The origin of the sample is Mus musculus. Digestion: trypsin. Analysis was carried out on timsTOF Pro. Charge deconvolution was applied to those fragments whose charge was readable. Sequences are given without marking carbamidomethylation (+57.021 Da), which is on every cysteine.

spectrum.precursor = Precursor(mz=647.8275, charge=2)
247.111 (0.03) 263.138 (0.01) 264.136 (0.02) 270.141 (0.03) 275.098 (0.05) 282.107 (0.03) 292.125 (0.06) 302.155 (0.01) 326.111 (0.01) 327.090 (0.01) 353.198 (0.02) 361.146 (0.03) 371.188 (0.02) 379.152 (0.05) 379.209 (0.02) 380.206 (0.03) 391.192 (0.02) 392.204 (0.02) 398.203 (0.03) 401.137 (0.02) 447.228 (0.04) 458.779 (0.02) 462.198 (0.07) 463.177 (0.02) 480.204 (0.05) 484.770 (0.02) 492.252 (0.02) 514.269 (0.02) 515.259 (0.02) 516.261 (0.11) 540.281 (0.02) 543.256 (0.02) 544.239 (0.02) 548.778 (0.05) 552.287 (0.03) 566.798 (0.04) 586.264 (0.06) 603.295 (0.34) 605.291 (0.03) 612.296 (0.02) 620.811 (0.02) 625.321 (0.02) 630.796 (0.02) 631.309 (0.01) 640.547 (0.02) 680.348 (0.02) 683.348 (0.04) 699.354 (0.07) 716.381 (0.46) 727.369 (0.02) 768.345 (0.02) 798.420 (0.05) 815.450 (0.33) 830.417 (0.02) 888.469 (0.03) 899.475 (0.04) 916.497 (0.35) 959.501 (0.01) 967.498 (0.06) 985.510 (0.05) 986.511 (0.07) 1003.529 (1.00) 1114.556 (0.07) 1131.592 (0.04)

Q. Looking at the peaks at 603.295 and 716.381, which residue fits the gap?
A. Taking the difference yields 113.086, in agreement with leucine or isoleucine (L/I), residue mass 113.084.

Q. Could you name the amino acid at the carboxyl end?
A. Arginine, written R.

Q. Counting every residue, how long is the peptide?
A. 11 residues in total.

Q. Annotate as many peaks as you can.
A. y3 +GFR = 379.21; y4 +H = 516.26; y5 +S = 603.30; y5++ = 302.16; y6 +I = 716.38; y7 +V = 815.45; y8 +T = 916.50; y9 +S = 1003.53; y10 +Q = 1131.59; b2 +YQ = 292.13; b4 +ST = 480.20; y5-NH3 = 586.26; y6-NH3 = 699.35; y7-NH3 = 798.42; y8-NH3 = 899.48; y9-H2O = 985.51; y9-NH3 = 986.51; y10-NH3 = 1114.56; b2-NH3 = 275.10; b3-H2O = 361.15; b4-H2O = 462.20; b4-NH3 = 463.18; a2 = 264.14

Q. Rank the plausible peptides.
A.
#1 YQSTVISHGFR (confidence 99%)